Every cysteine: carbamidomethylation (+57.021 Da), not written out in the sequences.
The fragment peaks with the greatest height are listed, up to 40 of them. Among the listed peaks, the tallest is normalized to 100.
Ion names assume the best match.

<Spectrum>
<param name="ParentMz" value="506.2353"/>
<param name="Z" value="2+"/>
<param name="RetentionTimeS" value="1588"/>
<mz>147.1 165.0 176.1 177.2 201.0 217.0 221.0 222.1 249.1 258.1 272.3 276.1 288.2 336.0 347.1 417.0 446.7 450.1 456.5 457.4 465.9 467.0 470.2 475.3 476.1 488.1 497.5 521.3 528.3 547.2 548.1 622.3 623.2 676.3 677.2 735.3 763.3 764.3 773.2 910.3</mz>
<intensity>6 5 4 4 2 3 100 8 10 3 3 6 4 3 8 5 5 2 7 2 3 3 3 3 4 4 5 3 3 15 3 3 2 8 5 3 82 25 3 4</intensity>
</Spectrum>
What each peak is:
147.1 y1+
221.0 a2+
249.1 b2+
258.1 y2-H2O+
276.1 y2+
336.0 b3+
347.1 y3+
476.1 y4+
547.2 y5+
548.1 y5+ 13C
676.3 y6+
763.3 y7+
764.3 y7+ 13C
910.3 y8+
Peptide call: TFSEAEAEK (prob. 99%)
Modified residues: none | Calculated mass: 1010.4557 Da | Mass error: +0.4 ppm | Intensity explained: 74% | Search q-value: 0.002 | Protein: Uncharacterized protein (HMPREF0389_01032, D6GQQ7) | Taxon: Filifactor alocis | Order not shown by the fragments: none

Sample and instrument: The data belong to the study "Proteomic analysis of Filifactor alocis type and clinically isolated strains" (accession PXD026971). Derived from Filifactor alocis. Sample details: material: cells; medium: fastidious anaerobe agar; time: 3 days; extract: tryptic digest (PreOmics iST). Protein digestion was performed with trypsin. Run on Orbitrap Fusion, fragmented with HCD. Fragment m/z values are accurate only to about 0.5.